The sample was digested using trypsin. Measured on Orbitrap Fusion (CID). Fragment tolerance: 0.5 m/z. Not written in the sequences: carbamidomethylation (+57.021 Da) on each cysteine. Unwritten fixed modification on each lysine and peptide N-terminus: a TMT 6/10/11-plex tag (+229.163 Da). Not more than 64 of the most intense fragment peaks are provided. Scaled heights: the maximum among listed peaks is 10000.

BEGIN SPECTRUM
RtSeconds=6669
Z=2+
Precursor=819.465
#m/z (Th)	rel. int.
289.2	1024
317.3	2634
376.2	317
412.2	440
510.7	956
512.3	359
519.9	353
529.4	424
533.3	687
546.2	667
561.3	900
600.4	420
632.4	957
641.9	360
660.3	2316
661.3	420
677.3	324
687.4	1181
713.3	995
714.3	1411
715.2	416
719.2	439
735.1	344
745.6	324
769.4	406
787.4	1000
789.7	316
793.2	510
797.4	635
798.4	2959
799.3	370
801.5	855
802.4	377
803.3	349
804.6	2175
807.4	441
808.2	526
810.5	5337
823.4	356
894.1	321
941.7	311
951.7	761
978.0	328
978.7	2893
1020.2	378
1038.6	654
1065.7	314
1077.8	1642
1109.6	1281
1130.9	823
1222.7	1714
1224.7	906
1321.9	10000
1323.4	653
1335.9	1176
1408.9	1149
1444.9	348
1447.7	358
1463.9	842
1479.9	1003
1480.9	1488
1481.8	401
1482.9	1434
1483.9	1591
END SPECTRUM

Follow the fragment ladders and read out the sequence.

A neutral mass of 1636.915 Da follows from the precursor at m/z 819.465 with charge 2+.

y-ion ladder, read starting at the C-terminus, from H2O plus a proton (19.018):
y(n) 529.4: +510.4 = residues left unassigned
y(n) 600.4: +71.0 = A
y(n) 687.4: +87.0 = S
y(n) 978.7: +291.3 = possibly C(+57.02) + M, or Q + Y
y(n) 1077.8: +99.1 = V
y(n) 1224.7: +146.9 = F
y(n) 1321.9: +97.2 = P
Between the last y ion and the whole peptide (MH+): 316.0 = S with the terminal +229.16

From the N-terminus, the b series, with one proton (1.007) as its origin:
b1 317.3: +316.3 = S with the terminal +229.16
b3 561.3: +244.0 = possibly D + E, or F + P, or L/I + M, or M(+15.99) + P
b4 660.3: +99.0 = V
b5 823.4: +163.1 = Y
b6 951.7: +128.3 = Q
b7 1038.6: +86.9 = S
b8 1109.6: +71.0 = A
b9 1222.7: +113.1 = L/I
b10 1335.9: +113.2 = L/I
b11 1463.9: +128.0 = Q
Interval from the last b ion to the full peptide (MH+ less H2O): 156.0 = R

The assignment is SPFVYQSALLQR, and calculation gives its mass as 1636.914 Da. The mass differences alone cannot distinguish L from I.

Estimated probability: 0.99
Labelled peaks: a1+ (289.2), b1+ (317.3), y4-NH3+ (512.3), y4+ (529.4), a3+ (533.3), b3+ (561.3), y5+ (600.4), a4+ (632.4), b4+ (660.3), b4+ iso1 (661.3), y6+ (687.4), y7-H2O+ (797.4), y7-NH3+ (798.4), y7-NH3+ iso1 (799.3), parent-H2O++ (810.5), b5+ (823.4), b6+ (951.7), y8+ (978.7), b7+ (1038.6), y9+ (1077.8), b8+ (1109.6), b9+ (1222.7), y10+ (1224.7), y11+ (1321.9), b10+ (1335.9), b11+ (1463.9)